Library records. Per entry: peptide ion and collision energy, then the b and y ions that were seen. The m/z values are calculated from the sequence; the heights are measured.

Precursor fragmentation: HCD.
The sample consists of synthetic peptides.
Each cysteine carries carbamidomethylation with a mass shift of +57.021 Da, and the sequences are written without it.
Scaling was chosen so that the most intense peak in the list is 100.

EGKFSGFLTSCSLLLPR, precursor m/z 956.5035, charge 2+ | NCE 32
175.119 13 y1
272.172 93 y2
315.166 20 b3
385.256 39 y3
462.235 59 b4
498.340 19 y4
549.267 24 b5
606.288 12 b6
611.424 7 y5
698.456 12 y6
753.357 19 b7
858.487 21 y7
863.471 16 y15++
866.441 20 b8
891.982 10 y16++
945.519 53 y8
967.488 7 b9
1046.566 100 y9
1054.520 3 b10
1159.650 72 y10
1306.719 22 y11
1363.740 48 y12
1450.772 60 y13
1597.841 25 y14

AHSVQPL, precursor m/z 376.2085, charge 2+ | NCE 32
132.102 14 y1
209.103 62 b2
229.155 100 y2
262.135 5 b5++
296.135 34 b3
395.204 28 b4
523.262 31 b5

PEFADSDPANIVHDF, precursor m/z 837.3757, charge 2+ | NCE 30
166.086 1 y1
227.103 100 b2
281.113 2 y2
374.171 45 b3
418.172 72 y3
445.208 14 b4
456.732 2 y8++
517.241 21 y4
560.235 24 b5
630.325 7 y5
647.267 5 b6
697.323 5 b13++
724.328 1 y13++
744.367 4 y6
754.836 6 b14++
762.294 30 b7
815.405 2 y7
912.457 51 y8
930.384 3 b9
1027.484 6 y9
1044.427 7 b10
1114.516 11 y10
1157.511 6 b11
1229.543 14 y11
1256.579 5 b12
1300.580 13 y12
1447.649 13 y13
1576.691 2 y14

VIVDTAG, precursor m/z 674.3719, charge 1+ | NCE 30
147.076 9 y2
213.160 100 b2
248.124 14 y3
312.228 25 b3
363.151 18 y4
427.255 45 b4
462.219 35 y5
528.303 69 b5
599.340 60 b6

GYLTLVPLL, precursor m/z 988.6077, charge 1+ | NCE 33
221.092 47 b2
245.186 31 y2
334.176 91 b3
342.239 100 y3
435.224 87 b4
441.307 22 y4
548.308 33 b5
647.376 13 b6
857.513 7 b8

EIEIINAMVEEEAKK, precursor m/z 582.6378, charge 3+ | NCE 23
147.113 1 y1
243.134 7 b2
372.177 2 b3
482.244 2 y8++
517.763 4 y9++
574.784 35 y10++
631.326 100 y11++
687.869 45 y12++
733.373 3 y6
752.390 60 y13++
808.932 2 y14++
832.441 3 y7
963.482 3 y8
1034.519 2 y9
1148.562 2 y10

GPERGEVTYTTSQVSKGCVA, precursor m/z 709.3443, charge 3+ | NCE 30
189.123 21 y2
413.706 21 b8++
495.238 24 b9++
534.270 21 y5
545.762 18 b10++
621.302 100 y6
626.289 21 b6
701.338 42 y13++
703.831 12 b13++
720.371 61 y7
725.358 36 b7
753.365 9 b14++
826.405 55 b8
848.429 42 y8
889.439 12 b17++
935.461 42 y9
969.455 55 b18++
989.469 58 b9
1090.516 27 b10
1278.596 12 b12

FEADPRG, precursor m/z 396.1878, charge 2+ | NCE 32
277.118 8 b2
329.193 100 y3
515.257 4 y5
644.300 5 y6

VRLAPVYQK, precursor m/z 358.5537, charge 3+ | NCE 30
147.113 22 y1
220.653 4 b4++
256.177 19 b2
269.179 11 b5++
275.171 9 y2
317.682 10 y5++
369.261 19 b3
438.235 31 y3
440.298 100 b4
537.303 11 y4
634.356 7 y5
636.419 4 b6

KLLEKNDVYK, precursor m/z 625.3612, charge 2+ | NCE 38
147.113 100 y1
242.186 27 b2
310.176 82 y2
355.270 18 b3
409.245 24 y3
421.243 15 b7++
524.271 12 y4
612.408 15 b5
638.314 58 y5
766.409 55 y6
841.478 24 b7
895.452 52 y7
940.546 27 b8
1008.536 76 y8
1121.620 30 y9

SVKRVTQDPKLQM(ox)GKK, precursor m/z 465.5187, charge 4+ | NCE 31
147.113 8 y1
187.108 7 b2
315.857 2 y8+++
332.229 1 y3
336.214 1 b6++
360.707 2 y6++
400.243 3 b7++
418.251 2 b11+++
424.755 4 y7++
457.756 100 b8++
473.281 83 y8++
479.265 2 y4
506.283 1 b9++
515.624 1 y13+++
558.322 16 y14+++
570.330 2 b10++
571.654 3 b15+++
591.345 1 y15+++
607.323 2 y5
720.407 7 y6
848.502 1 y7
914.505 5 b8

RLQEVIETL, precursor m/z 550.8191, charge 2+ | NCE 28
132.102 24 y1
233.150 55 y2
313.685 6 b5++
362.192 8 y3
370.227 6 b6++
398.251 3 b3
434.748 7 b7++
475.276 2 y4
485.272 12 b8++
527.294 11 b4
626.362 48 b5
739.446 71 b6
868.489 100 b7
969.536 24 b8

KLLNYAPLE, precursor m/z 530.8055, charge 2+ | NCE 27
148.060 66 y1
242.186 2 b2
261.145 12 y2
316.692 1 b5++
352.211 32 b6++
355.270 6 b3
358.197 68 y3
400.737 18 b7++
429.234 12 y4
469.313 3 b4
632.377 17 b5
703.414 100 b6
800.466 6 b7
913.551 51 b8

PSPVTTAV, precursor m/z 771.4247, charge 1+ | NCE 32
185.092 35 b2
189.123 10 y2
282.145 18 b3
381.213 100 b4
391.219 13 y4
482.261 26 b5
583.309 17 b6
587.340 68 y6
654.346 21 b7
674.372 8 y7